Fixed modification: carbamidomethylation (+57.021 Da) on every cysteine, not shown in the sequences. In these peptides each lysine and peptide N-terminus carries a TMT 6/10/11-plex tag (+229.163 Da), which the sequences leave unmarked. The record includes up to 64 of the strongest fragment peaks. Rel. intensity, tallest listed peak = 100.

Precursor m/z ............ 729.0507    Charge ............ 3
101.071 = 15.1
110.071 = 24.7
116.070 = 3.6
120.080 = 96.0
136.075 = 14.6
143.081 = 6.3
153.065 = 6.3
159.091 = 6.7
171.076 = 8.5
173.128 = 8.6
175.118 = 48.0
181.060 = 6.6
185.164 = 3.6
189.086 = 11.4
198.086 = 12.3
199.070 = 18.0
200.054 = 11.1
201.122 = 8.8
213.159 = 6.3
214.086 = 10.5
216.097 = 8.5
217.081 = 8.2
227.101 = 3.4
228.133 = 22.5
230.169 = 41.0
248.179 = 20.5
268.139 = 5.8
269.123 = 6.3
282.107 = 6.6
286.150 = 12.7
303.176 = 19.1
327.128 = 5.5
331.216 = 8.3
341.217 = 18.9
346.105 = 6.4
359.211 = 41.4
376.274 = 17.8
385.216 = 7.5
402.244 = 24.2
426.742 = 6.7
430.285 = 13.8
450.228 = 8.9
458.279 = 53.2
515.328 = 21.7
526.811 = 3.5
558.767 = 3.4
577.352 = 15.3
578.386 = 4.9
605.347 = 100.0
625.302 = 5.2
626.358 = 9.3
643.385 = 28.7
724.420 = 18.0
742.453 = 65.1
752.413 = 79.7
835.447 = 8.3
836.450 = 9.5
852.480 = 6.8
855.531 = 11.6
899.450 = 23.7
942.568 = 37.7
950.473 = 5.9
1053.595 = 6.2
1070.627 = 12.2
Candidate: EVFFM(ox)N(deam)TQSIVQLVQR, 80%; alternatively EVFFM(ox)NTQSIVQLVQR picked at isotope +1, 10%
Ion assignments (best match): {"101.071": "imm Q", "120.080": "imm F", "173.128": "internal-SI-CO", "175.118": "y1", "185.164": "internal-IV-CO", "189.086": "internal-N(deam)T-CO", "198.086": "internal-QS-H2O", "199.070": "internal-N(deam)T-H2O", "201.122": "internal-SI", "213.159": "internal-IV", "216.097": "internal-QS", "217.081": "internal-N(deam)T", "228.133": "internal-VQ", "230.169": "intact tag", "286.150": "y2-NH3", "303.176": "y2", "331.216": "a1", "341.217": "internal-IVQ", "359.211": "b1", "385.216": "y3-NH3", "402.244": "y3", "430.285": "a2", "458.279": "b2", "515.328": "y4", "526.811": "y9-H2O++", "577.352": "a3", "605.347": "b3", "626.358": "y5-NH3", "643.385": "y5", "724.420": "a4", "742.453": "y6", "752.413": "b4", "835.447": "b5-CH4SO", "855.531": "y7", "899.450": "b5", "942.568": "y8", "950.473": "b6-CH4SO", "1053.595": "y9-NH3", "1070.627": "y9"}

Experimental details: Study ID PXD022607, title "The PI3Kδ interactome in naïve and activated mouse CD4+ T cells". Species: Mus musculus. Recorded for this sample: material: CD4+ T cell blasts; extract: streptavidin affinity purification; mixed: p110δ-AviTag vs control pull-down, unstimulated vs TCR-stimulated. The digesting enzyme was trypsin. Instrument: Q Exactive Plus; fragmentation: HCD.